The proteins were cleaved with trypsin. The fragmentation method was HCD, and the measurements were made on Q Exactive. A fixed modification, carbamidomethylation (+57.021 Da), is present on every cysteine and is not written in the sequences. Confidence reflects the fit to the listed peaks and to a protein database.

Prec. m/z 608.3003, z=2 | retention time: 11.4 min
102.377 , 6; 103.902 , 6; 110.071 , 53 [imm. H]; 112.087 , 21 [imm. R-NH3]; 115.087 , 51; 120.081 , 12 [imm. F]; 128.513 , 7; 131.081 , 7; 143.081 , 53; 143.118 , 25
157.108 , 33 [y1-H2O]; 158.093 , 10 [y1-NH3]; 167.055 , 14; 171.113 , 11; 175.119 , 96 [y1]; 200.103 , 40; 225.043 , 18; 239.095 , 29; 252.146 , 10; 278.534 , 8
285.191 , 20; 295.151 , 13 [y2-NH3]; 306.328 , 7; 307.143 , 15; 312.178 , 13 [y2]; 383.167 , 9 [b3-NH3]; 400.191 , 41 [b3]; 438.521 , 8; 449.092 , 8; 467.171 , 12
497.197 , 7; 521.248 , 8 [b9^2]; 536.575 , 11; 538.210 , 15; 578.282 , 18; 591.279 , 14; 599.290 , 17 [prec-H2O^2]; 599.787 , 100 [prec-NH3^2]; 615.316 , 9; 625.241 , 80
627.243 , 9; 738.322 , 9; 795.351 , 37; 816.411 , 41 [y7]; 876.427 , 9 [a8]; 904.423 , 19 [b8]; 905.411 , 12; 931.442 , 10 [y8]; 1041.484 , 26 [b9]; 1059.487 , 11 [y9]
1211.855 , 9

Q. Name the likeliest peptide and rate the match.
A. RQDGSVNFHR [0.99]

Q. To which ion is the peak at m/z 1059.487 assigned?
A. At m/z 1059.487: y9, corresponding to the last 9 residues (QDGSVNFHR), charge 1+.

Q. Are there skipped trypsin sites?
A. 1; cleavage was missed after R1.